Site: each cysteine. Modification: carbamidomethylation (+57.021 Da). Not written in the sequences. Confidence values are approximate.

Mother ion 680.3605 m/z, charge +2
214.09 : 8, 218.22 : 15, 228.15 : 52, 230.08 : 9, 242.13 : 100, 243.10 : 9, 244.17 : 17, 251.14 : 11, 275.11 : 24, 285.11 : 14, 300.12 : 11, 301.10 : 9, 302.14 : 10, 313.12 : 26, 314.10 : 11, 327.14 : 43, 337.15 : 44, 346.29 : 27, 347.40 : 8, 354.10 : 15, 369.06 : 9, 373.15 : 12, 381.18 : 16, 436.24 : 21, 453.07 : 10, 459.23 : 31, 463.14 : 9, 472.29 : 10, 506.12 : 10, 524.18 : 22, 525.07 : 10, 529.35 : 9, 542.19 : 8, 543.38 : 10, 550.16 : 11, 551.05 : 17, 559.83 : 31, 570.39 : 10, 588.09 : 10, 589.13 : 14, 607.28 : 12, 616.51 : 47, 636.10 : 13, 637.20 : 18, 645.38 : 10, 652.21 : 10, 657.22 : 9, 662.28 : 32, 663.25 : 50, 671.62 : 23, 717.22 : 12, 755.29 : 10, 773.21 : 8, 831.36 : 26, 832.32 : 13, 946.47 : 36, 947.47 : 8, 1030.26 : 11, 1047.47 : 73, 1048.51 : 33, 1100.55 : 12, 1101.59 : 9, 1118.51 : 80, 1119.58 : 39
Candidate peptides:
1) GAIATDNEELAKK, probability 99%
Modifications: none; Formula: C57H98N16O22; Precursor error: +1.7 ppm; Bonds covered: 9 of 12; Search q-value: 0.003; Protein match: 3-oxo-glucose-6-phosphate:glutamate aminotransferase (ntdA, O07566); Species: Bacillus subtilis; Neutral mass: 1358.706 Da; Peptide ends: one end was not made by the enzyme; Order not fixed by the main ion series: G1-A2
Peaks accounted for:
275.11  y2
346.29  y3
459.23  y4
717.22  y6
831.36  y7
946.47  y8
1047.47  y9
524.18  y9++
1118.51  y10
559.83  y10++
616.51  y11++
242.13  b3
313.12  b4
529.35  b6
1100.55  y10-H2O
755.29  b8-NH3
214.09  a3
285.11  a4
607.28  b12++ or y11-H2O++
832.32  y7 13C
947.47  y8 13C
1048.51  y9 13C
1101.59  y10-H2O 13C
1119.58  y10 13C

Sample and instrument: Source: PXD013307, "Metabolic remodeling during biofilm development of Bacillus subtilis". Taxonomy: Bacillus subtilis subsp. subtilis NCIB 3610 = ATCC 6051 = DSM 10. The protease here was trypsin. Fragmentation type: HCD. Expect fragment mass errors of up to 0.5 m/z.